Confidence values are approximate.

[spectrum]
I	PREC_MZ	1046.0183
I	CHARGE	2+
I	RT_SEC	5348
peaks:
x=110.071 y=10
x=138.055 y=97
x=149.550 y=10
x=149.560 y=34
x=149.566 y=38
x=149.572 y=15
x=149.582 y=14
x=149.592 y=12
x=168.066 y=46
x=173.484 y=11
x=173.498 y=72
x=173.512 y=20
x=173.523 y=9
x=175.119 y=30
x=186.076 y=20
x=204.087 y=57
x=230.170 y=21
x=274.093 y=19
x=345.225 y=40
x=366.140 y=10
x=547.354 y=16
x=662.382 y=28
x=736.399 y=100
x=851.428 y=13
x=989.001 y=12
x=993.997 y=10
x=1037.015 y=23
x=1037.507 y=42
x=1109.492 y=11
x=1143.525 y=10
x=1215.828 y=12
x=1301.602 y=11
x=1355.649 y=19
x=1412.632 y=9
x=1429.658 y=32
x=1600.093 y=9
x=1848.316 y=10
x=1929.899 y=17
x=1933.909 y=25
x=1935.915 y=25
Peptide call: NK[TMTpro]DQGTYEDYVEGLR
Confidence: 0.99
Next best: none close
Mods: a TMTpro tag on K2
Chemical formula: C84[13C]7H140N22[15N]2O32
Theoretical neutral mass: 2090.0241 Da
Peak labels: 175.119 is y1, 345.225 is y3, 736.399 is y6, 851.428 is y7, 1143.525 is y9, 1301.602 is y11, 1429.658 is y12, 989.001 is y14++, 547.354 is b2, 662.382 is b3, 1355.649 is b9, 1412.632 is y12-NH3, 1037.015 is precursor-H2O++, 1037.507 is precursor-NH3++

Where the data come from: The sample was taken from Mus musculus. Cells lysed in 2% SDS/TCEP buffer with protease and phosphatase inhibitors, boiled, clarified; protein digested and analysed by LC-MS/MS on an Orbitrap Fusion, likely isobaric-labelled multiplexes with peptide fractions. Digestion was done with trypsin. Acquisition details: instrument Orbitrap Fusion, fragmentation HCD.